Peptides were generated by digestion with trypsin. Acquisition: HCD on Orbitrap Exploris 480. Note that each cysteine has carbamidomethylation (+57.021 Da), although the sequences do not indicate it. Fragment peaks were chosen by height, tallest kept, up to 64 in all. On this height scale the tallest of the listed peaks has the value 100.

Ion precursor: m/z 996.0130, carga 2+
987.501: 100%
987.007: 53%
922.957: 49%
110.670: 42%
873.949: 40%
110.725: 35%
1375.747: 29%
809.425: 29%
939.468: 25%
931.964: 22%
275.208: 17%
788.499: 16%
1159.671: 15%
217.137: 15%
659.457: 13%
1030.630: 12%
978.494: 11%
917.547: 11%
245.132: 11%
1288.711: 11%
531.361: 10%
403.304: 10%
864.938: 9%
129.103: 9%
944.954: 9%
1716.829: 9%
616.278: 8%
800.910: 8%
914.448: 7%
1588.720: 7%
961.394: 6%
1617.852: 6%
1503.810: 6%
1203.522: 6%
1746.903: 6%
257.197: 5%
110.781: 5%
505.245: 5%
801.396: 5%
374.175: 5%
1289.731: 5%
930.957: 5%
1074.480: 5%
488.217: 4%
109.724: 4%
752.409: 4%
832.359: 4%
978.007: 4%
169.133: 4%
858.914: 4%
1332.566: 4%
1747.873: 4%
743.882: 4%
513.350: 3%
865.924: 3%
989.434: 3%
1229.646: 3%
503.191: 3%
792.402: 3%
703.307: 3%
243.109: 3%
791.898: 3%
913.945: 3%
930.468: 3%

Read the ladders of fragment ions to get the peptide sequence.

The precursor ion (m/z 996.0130, charge 2+) has a neutral mass of 1990.011 Da.

The y ladder begins at 19.018 (water plus a proton) and is read from the C-terminus:
y2 275.208: +256.190 = a gap consistent with K + K
y3 403.304: +128.096 = K
y4 531.361: +128.057 = Q
y5 659.457: +128.096 = K
y6 788.499: +129.042 = E
y7 917.547: +129.048 = E
y8 1030.630: +113.083 = L/I
y9 1159.671: +129.041 = E
y10 1288.711: +129.040 = E
y11 1375.747: +87.036 = S
y12 1503.810: +128.063 = Q
y13 1617.852: +114.042 = N
y14 1746.903: +129.051 = E
The last y ion falls 244.12 short of MH+, which corresponds to a gap, perhaps F + P, or L/I + M

b ladder (N-terminus first), start = proton (1.007):
b2 245.132: +244.125 = a gap, perhaps F + P, or L/I + M
b3 374.175: +129.043 = E
b4 488.217: +114.042 = N
b5 616.278: +128.061 = Q
b6 703.307: +87.029 = S
b7 832.359: +129.052 = E
b8 961.394: +129.035 = E
b9 1074.480: +113.086 = L/I
b10 1203.522: +129.042 = E
b11 1332.566: +129.044 = E
b13 1588.720: +256.154 = a gap, perhaps K + Q
b14 1716.829: +128.109 = K
MH+ less water exceeds the last b ion by 256.18, corresponding to a gap consistent with K + K

So far the sequence reads <244.125>ENQSEELEEKQK<256.190>, with masses in place of the unread parts. Each L may be isoleucine.

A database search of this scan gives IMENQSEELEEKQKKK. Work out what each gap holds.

Gap 244.125 -> IM (244.125)
Gap 256.190 -> KK (256.190)
Peptide mass: 1990.004 Da (calculated).

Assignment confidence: secure
Fragment ions:
prec-NH3^2: 987.50
prec-H2O^2: 987.01
b15^2: 922.96
y14^2: 873.95
y11: 1375.75
y13^2: 809.43
y15^2: 939.47
y2: 275.21
y6: 788.50
y9: 1159.67
a2: 217.14
y5: 659.46
y8: 1030.63
y7: 917.55
b2: 245.13
y10: 1288.71
y4: 531.36
y3: 403.30
y14-H2O^2: 864.94
y1-H2O: 129.10
b14: 1716.83
b5: 616.28
y13-NH3^2: 800.91
b15-NH3^2: 914.45
b13: 1588.72
b8: 961.39
y13: 1617.85
y12: 1503.81
b10: 1203.52
y14: 1746.90
y2-H2O: 257.20
b3: 374.18
y15-NH3^2: 930.96
b9: 1074.48
b4: 488.22
y12^2: 752.41
b7: 832.36
b14^2: 858.91
b11: 1332.57
y12-NH3^2: 743.88
y4-H2O: 513.35
internal-MENQ: 503.19
b6: 703.31
internal-NQ: 243.11
b15-H2O^2: 913.95
y15-H2O^2: 930.47